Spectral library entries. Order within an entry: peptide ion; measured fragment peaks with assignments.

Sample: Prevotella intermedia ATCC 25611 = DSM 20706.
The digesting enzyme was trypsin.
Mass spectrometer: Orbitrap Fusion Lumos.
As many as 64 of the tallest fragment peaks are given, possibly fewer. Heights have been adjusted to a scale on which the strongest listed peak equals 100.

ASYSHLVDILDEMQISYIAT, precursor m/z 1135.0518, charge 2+
1602.748/47 = b14
1549.728/16
1491.713/15
1478.768/11
1474.686/40 = b13
1420.673/75
1343.646/100 = b12
1325.639/16 = b12-H2O
1315.660/12 = a12
1312.626/14
1311.620/11
1241.579/11
1214.604/59 = b11
1125.564/12
1099.578/75 = b10
986.494/96 = b9
968.493/13 = b9-H2O
942.423/12
907.456/15
901.930/12 = b16++
873.411/93 = b8
858.420/13 = b15++
813.376/11
802.377/21
792.422/20
785.384/11
758.384/57 = b7
730.389/11 = a7
721.391/11
715.343/13
700.293/27
672.329/38 = b12++
659.317/59 = b6
658.832/12
631.320/12 = a6
629.257/26
608.305/35 = b11++ M+1
607.807/32 = b11++
557.275/11
546.231/24 = b5
518.237/12 = a5
504.175/11 = internal-DEMQ
489.203/10 = internal-LDEM
479.754/11
479.261/29
451.168/12
364.187/22 = internal-ISY
358.162/25 = internal-LDE
346.176/16 = internal-ISY-H2O
329.183/11 = internal-QIS
311.171/22 = internal-QIS-H2O
304.132/14 = b3-H2O
286.176/15 = y3-H2O
261.156/14
260.106/44 = internal-MQ
251.103/30 = internal-SY
249.160/22
245.076/26 = internal-DE
229.118/21 = internal-DI
223.108/16 = internal-SY-CO
201.123/11 = internal-IS
185.128/12 = internal-IA
178.245/71
136.076/34 = Imm-Y
Est. probability: 99%

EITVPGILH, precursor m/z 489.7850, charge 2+
736.435/11 = y7
635.388/6 = y6
563.352/3
536.319/100 = y5
518.308/6
480.319/1
468.282/1
439.267/6 = y4
425.241/3 = b4-H2O
407.229/4
399.260/3
397.245/4
381.250/23 = internal-PGIL
379.234/11
353.255/13
344.182/7 = b3
326.172/33 = b3-H2O
308.161/19
298.177/2 = internal-TVP
269.162/27 = y2
268.664/15 = y5++
268.166/33 = internal-PGI
251.151/3 = y2-H2O
243.134/11 = b2
240.171/4
225.124/10 = b2-H2O
215.139/65 = a2
201.124/3 = internal-TV
197.129/14 = internal-VP
173.129/14 = internal-TV-CO
170.118/2
156.077/37 = y1
155.118/3
155.082/6 = internal-PG
143.118/1
129.102/2
129.066/4
110.071/4 = Imm-H
102.055/3 = a1
86.096/9 = Imm-L/I
Est. probability: 99%